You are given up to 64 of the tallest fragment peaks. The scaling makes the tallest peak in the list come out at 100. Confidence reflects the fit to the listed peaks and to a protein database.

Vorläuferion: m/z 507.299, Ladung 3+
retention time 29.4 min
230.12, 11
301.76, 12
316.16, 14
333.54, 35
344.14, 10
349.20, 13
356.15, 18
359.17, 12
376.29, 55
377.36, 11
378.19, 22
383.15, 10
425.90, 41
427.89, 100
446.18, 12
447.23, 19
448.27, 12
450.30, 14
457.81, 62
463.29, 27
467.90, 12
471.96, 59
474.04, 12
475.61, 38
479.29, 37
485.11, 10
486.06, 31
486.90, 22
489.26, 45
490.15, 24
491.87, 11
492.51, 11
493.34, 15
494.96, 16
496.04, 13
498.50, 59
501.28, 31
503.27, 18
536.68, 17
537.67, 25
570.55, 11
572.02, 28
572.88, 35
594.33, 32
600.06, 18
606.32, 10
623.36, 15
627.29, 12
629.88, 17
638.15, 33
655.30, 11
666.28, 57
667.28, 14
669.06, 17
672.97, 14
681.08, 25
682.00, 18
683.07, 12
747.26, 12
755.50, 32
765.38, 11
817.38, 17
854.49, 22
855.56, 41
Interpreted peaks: y3-NH3 316.16, y6(2+) or y3 333.54, b6(2+) 378.19, b7(2+) 427.89, y4 446.18, y8(2+) 447.23, y9(2+) 475.61, precursor-H2O(3+) 501.28, y5 503.27, b4 570.55, b10(2+) 594.33, b5 627.29, b11(2+) 638.15, y6 666.28, y6 isotope 667.28, b6 755.50, y7 765.38, b7 854.49
Top candidate: [+229.1629]-VIGAGQVYGLSAR (0.99)
Monoisotopic mass: 1518.8721 Da | Share of listed intensity explained: 34% | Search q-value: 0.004 | Observed mass: 1518.875 Da | Order taken from the database: V1-A4, A12-R13

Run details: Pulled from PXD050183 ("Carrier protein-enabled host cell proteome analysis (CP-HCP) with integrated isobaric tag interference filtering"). The biological source of the sample is Escherichia coli. Peptides were produced with trypsin as the protease. The instrument was Orbitrap Fusion, and the fragmentation method was CID. Fragment tolerance: 0.5 m/z.